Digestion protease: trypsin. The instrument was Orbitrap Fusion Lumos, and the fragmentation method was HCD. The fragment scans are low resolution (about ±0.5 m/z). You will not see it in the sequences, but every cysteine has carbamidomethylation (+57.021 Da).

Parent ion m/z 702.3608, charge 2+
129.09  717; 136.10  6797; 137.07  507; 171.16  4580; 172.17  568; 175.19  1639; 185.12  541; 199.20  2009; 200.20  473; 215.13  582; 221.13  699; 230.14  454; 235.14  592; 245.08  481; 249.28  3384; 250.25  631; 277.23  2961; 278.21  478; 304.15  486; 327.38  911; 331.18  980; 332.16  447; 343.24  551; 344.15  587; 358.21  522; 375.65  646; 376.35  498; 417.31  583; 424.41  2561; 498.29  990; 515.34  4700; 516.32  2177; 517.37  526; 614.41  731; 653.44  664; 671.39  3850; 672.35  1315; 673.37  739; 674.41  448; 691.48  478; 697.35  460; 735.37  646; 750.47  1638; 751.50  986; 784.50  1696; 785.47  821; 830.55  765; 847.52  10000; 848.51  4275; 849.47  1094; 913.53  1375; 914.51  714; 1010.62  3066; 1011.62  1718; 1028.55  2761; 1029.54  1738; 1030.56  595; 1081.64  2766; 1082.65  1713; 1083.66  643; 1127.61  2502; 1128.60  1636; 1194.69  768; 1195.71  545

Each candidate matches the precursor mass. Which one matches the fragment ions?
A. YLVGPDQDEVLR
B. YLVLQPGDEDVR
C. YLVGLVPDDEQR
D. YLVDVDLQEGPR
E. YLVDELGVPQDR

Answer: E (YLVDELGVPQDR). Matched b and y ions by option: 6 for A, 5 for B, 5 for C, 6 for D and 10 for E.

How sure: near certain
Ions assigned: [(175.19, "y1"), (249.28, "a2"), (277.23, "b2"), (327.38, "y6-H2O++"), (358.21, "b3-H2O"), (376.35, "b3"), (498.29, "y4-NH3"), (515.34, "y4"), (516.32, "y4 13C"), (614.41, "y5"), (653.44, "y6-H2O"), (671.39, "y6"), (672.35, "y6 13C"), (784.50, "y7"), (785.47, "y7 13C"), (913.53, "y8"), (914.51, "y8 13C"), (1028.55, "y9"), (1029.54, "y9 13C"), (1127.61, "y10"), (1128.60, "y10 13C")]